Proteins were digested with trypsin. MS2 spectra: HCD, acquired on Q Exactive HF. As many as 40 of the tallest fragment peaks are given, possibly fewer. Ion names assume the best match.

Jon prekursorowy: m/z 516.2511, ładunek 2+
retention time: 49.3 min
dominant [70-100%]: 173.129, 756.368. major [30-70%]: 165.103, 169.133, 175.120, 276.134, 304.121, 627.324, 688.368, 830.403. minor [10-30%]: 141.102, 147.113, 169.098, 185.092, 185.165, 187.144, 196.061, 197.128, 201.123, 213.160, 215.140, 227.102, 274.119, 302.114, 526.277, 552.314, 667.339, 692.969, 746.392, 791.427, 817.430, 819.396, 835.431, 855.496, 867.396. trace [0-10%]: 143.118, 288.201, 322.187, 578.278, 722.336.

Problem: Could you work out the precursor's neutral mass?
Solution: The neutral mass is 1030.488 Da, from (m/z − 1.00728) × 2.

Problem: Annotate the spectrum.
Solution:
- 175.120: y1
- 322.187: y2
- 526.277: y4
- 627.324: y5
- 756.368: y6
- 276.134: b2
- 867.396: y7-17

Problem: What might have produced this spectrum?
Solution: FQETGFFR, almost certain

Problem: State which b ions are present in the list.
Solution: b2.